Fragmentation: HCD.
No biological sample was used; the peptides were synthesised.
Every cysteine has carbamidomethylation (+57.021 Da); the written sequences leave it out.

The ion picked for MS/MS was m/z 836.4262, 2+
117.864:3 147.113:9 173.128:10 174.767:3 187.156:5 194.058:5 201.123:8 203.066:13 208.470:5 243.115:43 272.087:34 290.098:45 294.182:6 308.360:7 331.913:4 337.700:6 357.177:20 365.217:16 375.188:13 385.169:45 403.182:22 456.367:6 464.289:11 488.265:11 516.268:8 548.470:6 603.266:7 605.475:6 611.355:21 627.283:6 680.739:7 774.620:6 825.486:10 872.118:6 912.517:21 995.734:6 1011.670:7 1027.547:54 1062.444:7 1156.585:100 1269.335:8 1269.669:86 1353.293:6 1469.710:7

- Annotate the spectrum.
  - 147.113: y1
- 173.128: int(SI-28)
- 201.123: int(SI)
- 203.066: b2
- 272.087: b3-18
- 290.098: b3
- 294.182: y2
- 365.217: y3
- 375.188: a4
- 385.169: b4-18
- 403.182: b4
- 464.289: y4
- 516.268: b5
- 611.355: y5
- 825.486: y7
- 912.517: y8
- 1027.547: y9
- 1156.585: y10
- 1269.669: y11

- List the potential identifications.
  SDSILEDSTIFVAFK
Chance of being right: 99%

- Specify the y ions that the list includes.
  y1, y2, y3, y4, y5, y7, y8, y9, y10 and y11.